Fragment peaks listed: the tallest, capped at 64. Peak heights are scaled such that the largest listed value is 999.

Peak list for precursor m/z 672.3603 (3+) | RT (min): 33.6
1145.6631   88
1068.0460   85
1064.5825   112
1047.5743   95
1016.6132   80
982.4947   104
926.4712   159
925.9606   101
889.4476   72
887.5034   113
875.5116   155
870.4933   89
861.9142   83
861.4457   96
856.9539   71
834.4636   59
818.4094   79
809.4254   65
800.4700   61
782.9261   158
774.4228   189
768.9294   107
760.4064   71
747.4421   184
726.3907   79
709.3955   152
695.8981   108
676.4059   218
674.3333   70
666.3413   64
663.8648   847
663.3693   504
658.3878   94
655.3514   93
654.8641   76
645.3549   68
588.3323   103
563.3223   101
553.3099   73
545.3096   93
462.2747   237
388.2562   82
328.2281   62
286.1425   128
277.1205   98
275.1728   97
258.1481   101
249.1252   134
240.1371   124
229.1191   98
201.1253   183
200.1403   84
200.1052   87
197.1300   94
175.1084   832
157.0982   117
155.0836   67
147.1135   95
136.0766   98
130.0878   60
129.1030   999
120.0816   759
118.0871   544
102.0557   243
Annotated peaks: 118.0871 [y(1)] | 175.1084 [y(2)] | 200.1403 [b(2)] | 462.2747 [b(4)] | 563.3223 [b(5)] | 676.4059 [b(6)] | 747.4421 [b(7)] | 875.5116 [b(8)] | 588.3323 [b(11)++] | 709.3955 [b(13)++] | 782.9261 [b(14)++] | 157.0982 [y(2)-H2O] | 286.1425 [y(3)-H2O] | 545.3096 [b(5)-H2O] | 200.1052 [internal-AQ] | 201.1253 [internal-VT] | 249.1252 [internal-EF-CO] | 277.1205 [internal-EF] | 102.0557 [imm E] | 120.0816 [imm F] | 136.0766 [imm Y]
Shortlist:
1) KAYVTLAQGDKIEFFEGV | 0.99
Modifications: none; Molecular formula: C94H143N21O28; Theoretical neutral mass: 2014.0411 Da; Mass error: +8.9 ppm; Matched intensity: 44%; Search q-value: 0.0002

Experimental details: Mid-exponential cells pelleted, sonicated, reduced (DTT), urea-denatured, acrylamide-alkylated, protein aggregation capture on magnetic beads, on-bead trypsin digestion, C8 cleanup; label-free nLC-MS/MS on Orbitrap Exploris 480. Protease for the digest: trypsin. Instrument used: Orbitrap Exploris 480. Fragmentation used: HCD.